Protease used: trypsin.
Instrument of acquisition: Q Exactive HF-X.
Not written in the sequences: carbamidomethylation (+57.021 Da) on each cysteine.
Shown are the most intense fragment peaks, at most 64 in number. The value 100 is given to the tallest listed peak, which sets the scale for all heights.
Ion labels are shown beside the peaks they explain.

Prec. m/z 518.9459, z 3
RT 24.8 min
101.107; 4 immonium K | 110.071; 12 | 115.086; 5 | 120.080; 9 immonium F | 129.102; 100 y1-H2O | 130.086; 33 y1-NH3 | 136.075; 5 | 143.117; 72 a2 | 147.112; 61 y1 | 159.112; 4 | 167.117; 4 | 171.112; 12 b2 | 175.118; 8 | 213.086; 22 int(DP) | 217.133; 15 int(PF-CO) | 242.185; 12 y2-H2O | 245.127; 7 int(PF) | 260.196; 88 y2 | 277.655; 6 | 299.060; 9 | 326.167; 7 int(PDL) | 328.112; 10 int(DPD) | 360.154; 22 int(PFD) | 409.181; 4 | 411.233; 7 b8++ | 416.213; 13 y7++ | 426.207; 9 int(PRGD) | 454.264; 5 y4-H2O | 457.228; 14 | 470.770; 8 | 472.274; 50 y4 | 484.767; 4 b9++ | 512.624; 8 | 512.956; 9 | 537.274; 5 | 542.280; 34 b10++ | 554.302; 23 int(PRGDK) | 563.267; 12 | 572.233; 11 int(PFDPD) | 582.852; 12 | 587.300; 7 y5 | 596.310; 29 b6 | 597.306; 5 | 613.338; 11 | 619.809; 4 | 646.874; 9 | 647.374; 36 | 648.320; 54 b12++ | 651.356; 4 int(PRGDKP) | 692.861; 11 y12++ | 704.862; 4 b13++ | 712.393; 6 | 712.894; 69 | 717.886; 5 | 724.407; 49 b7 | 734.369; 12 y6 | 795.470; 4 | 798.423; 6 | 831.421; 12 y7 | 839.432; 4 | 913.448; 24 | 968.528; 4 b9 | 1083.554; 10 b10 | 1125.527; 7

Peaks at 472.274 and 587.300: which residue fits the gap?
The step is 115.026; aspartate (D) has residue mass 115.027 and matches it.

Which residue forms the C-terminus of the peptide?
It is lysine (K).

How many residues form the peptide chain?
It contains 14 residues.

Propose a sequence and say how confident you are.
{"GLPRGDKPFDPDLK": 0.99}

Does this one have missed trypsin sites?
1; cleavage was missed after R4.